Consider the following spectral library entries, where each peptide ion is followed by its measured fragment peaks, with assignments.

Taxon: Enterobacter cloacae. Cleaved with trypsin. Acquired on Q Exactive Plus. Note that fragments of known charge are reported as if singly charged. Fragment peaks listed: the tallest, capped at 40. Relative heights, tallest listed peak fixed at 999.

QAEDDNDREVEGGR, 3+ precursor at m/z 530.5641
"1571.67","999"
"1261.54","410" y11
"1390.59","397" y12
"1146.52","266" y10
"1031.49","257" y9
"1372.57","240" y12-18
"643.35","198"
"886.48","194"
"155.08","176"
"802.42","163" y7
"1461.62","139" y13
"289.16","108" y3
"418.20","105" y4
"175.12","91" y1
"183.08","71" b2-17
"600.35","66"
"1243.53","62" y11-18
"154.10","60"
"187.07","58" internal EG
"626.33","49"
"917.45","47" y8
"159.08","46" internal EG-28
"182.09","46" b2-18
"517.27","45"
"129.10","44"
"1014.47","38" y9-17
"790.40","35"
"147.11","34"
"172.11","33" a2
"230.08","32" internal DN
"158.09","31" y1-17
"454.26","30"
"141.07","29"
"1400.58","29"
"677.79","29"
"678.28","29"
"468.25","26"
"845.39","25"
"646.32","24" y6
"187.11","23"
Estimated probability: 99%

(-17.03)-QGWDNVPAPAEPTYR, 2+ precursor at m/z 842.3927
"1001.51","999" y9
"683.28","235" b6
"1684.86","173"
"833.42","168" y7
"136.08","151" immonium Y
"175.12","113" y1
"584.21","107" b5
"536.28","96" y4
"185.13","90"
"470.17","86" b4
"157.13","83"
"984.52","72"
"120.08","69"
"838.43","62"
"539.19","61"
"127.09","58"
"129.10","57"
"1077.48","54"
"159.09","53" immonium W
"355.14","51" b3
"1190.57","50"
"416.16","40" internal WDN
"398.14","39"
"201.12","38"
"620.26","35"
"1006.44","31"
"519.26","29" y4-17
"638.26","28"
"417.21","28" y7^2
"2355.15","28"
"589.34","28"
"637.29","27"
"187.09","27"
"825.41","26"
"173.13","26"
"215.14","25"
"187.14","24"
"566.20","24" b5-18
"938.50","24"
"977.48","23"
Estimated probability: 99%